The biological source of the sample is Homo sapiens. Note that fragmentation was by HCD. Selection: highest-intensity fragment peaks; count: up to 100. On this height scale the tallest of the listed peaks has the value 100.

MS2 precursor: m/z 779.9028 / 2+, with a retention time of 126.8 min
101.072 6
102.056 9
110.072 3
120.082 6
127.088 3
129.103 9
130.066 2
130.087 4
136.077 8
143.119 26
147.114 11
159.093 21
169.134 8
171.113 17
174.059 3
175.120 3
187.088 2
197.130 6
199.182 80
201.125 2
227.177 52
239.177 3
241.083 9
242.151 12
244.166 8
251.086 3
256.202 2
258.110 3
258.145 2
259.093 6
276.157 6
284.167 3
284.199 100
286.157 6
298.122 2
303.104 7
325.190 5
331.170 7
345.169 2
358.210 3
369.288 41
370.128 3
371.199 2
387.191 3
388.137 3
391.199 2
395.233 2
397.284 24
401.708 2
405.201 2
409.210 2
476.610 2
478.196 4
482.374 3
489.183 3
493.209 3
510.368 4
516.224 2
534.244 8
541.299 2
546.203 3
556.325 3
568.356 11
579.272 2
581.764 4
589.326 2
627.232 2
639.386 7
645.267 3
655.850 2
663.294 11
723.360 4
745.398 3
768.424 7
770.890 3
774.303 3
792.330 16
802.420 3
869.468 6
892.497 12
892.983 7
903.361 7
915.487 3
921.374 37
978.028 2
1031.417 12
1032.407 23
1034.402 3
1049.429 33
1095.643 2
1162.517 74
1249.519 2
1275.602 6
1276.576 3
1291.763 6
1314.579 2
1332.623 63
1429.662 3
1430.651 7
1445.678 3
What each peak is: [(147.114, "y1 +K"), (276.157, "y2 +E"), (405.201, "y3 +E"), (534.244, "y4 +E"), (663.294, "y5 +E"), (792.330, "y6 +E"), (921.374, "y7 +E"), (1049.429, "y8 +Q"), (1162.517, "y9 +L"), (581.764, "y9++"), (1275.602, "y10 +I"), (1332.623, "y11 +G"), (723.360, "y12++ +L"), (227.177, "b2 +IL"), (284.199, "b3 +G"), (397.284, "b4 +I"), (510.368, "b5 +L"), (129.103, "y1-H2O"), (130.087, "y1-NH3"), (258.145, "y2-H2O"), (387.191, "y3-H2O"), (903.361, "y7-H2O"), (1031.417, "y8-H2O"), (1032.407, "y8-NH3"), (199.182, "a2"), (256.202, "a3"), (369.288, "a4"), (482.374, "a5"), (770.890, "p-H2O++"), (143.119, "internal LG-CO"), (171.113, "internal LG"), (241.083, "internal EE-H2O"), (242.151, "internal LQ"), (258.110, "internal QE"), (259.093, "internal EE"), (370.128, "internal EEE-H2O"), (388.137, "internal EEE"), (101.072, "imm. Q"), (102.056, "imm. E")]
Proposed peptides:
* ILGILQEEEEEEK | 99%
Formula: C67H111N15O27
Calculated monoisotopic mass: 1557.7774 Da
Intensity explained: 74%
Species: Homo sapiens
Measured neutral mass: 1557.791 Da
Order not fixed by the main ion series: none